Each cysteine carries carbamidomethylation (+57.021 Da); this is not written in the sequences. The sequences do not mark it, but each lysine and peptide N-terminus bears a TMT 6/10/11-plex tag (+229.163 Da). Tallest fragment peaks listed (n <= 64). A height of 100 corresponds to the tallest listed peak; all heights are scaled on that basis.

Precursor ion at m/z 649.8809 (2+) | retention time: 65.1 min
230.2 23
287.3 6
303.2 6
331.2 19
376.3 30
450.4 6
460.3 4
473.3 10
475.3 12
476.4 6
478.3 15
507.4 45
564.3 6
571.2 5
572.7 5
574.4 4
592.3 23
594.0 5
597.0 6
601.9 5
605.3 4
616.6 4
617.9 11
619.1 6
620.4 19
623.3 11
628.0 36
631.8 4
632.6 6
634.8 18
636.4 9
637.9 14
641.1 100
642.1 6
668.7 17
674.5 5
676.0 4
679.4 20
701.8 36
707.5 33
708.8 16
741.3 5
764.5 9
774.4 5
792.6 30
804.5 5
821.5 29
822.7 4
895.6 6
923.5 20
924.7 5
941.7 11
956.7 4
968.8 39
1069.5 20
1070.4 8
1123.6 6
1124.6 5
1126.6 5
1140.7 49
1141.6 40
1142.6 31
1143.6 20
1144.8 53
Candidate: TFNSIMK
ID confidence: 99%
Close rivals: none in contention
Chemical formula: C53[13C]8H101N11[15N]2O15S | Precursor error: +0.2 ppm | Intensity explained: 46% | Measured neutral mass: 1297.747 Da | Peptide ends: one end was not made by the enzyme
Fragment ions: 376.3 y1 +K, 507.4 y2 +M, 620.4 y3 +I, 707.5 y4 +S, 821.5 y5 +N, 968.8 y6 +F, 331.2 b1 +T, 478.3 b2 +F, 592.3 b3 +N, 679.4 b4 +S, 792.6 b5 +I, 923.5 b6 +M, 804.5 y5-NH3, 460.3 b2-H2O, 574.4 b3-H2O, 774.4 b5-H2O, 303.2 a1, 450.4 a2, 564.3 a3, 895.6 a6, 641.1 p-H2O++, 822.7 y5 isotope

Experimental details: In terms of species, the sample is from Homo sapiens. Exploratory study of the host proteome in bronchoalveolar lavage fluid supernatant from tuberculosis patients, comparing active pretreatment TB cases with clinically cured patients at the end of standard 6-month therapy (one of whom later relapsed). All ten patient samples were multiplexed in a single TMT 10-plex set and fractionated into 10 fractions before LC-MS. BALF supernatant filtered, concentrated, albumin/IgG depleted, acetone precipitated, FASP trypsin digestion, TMT 10-plex labelling, pooled, C18 StageTip high-pH fractionation (10 fractions); nanoLC C18, Orbitrap Fusion Lumos, positive DDA SPS-MS3. Protease: trypsin. The mass spectrometer used was Orbitrap Fusion Lumos, with CID as the fragmentation method. MS2 resolution: low (0.5 m/z tolerance).